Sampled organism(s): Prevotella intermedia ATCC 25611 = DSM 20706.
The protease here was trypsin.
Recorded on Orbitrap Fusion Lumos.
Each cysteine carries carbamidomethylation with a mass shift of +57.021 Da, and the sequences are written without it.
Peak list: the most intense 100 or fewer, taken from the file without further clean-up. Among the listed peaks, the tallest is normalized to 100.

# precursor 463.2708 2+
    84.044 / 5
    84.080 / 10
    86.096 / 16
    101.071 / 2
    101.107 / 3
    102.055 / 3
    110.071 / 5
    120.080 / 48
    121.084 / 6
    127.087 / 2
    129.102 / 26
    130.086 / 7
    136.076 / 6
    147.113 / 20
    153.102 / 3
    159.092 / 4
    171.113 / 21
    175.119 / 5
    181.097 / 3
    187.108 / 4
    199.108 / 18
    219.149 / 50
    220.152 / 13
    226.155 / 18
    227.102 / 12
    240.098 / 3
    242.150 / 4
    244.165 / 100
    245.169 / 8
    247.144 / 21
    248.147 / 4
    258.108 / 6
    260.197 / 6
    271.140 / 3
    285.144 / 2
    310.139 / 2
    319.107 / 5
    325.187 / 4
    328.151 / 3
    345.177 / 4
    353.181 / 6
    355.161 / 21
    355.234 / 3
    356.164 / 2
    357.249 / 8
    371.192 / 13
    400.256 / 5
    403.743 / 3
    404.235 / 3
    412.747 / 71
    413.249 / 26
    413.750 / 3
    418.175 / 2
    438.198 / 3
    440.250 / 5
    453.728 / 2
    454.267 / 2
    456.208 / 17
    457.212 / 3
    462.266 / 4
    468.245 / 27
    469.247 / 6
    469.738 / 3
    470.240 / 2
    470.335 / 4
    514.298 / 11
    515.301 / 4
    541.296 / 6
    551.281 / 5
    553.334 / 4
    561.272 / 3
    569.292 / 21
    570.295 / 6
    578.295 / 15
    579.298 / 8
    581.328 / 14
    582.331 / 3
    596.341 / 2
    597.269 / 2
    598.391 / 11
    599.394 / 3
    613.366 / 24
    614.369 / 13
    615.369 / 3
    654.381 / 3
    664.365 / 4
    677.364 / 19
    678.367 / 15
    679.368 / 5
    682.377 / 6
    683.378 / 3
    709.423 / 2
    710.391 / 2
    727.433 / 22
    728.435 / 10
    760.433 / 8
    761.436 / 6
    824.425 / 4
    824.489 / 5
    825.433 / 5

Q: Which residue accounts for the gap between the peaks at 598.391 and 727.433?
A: Measured gap 129.042 versus residue mass 129.043: a match to glutamate (E).

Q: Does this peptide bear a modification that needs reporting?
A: None to report.

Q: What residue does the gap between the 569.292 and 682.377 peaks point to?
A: The step is 113.085; leucine or isoleucine (L/I) has residue mass 113.084 and matches it.

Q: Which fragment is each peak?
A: y1 = 147.11, y2 = 244.17, y3 = 357.25, y4 = 470.34, y5 = 598.39, y6 = 727.43, y7 = 824.49, y7(2+) = 412.75, b2 = 199.11, b3 = 328.15, b4 = 456.21, b5 = 569.29, b6 = 682.38, y1-H2O = 129.10, y1-NH3 = 130.09, y2-H2O = 226.16, y6-H2O = 709.42, y7-H2O(2+) = 403.74, y7-NH3(2+) = 404.24, b2-H2O = 181.10, b3-H2O = 310.14, b4-H2O = 438.20, b5-H2O = 551.28, b6-H2O = 664.37, a2 = 171.11, a5 = 541.30, a6 = 654.38, precursor-H2O(2+) = 454.27, int. PE = 227.10, int. EQ-H2O = 240.10, int. QI = 242.15, int. EQ = 258.11, int. EQI-H2O = 353.18, int. PEQ = 355.16, int. QII = 355.23, int. EQI = 371.19, int. PEQI = 468.25, int. PEQII = 581.33, immonium E-H2O = 84.04, immonium K-NH3 = 84.08, immonium L/I = 86.10, immonium Q = 101.07, immonium K = 101.11, immonium E = 102.06, y2 isotope = 245.17, int. PEQ isotope = 356.16, y7(2+) isotope = 413.25, y7(2+) 2nd isotope = 413.75, b4 isotope = 457.21, int. PEQI isotope = 469.25, b5 isotope = 570.30, int. PEQII isotope = 582.33, y5 isotope = 599.39, b6 isotope = 683.38, y6 isotope = 728.44

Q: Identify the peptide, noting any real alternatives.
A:
1) TPEQIIPK [99%]

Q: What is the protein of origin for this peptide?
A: Energy transducer TonB (CTM59_03910, A0A2M8TMU7), residues 167 to 174 (not unique: other genes encoding it, 5).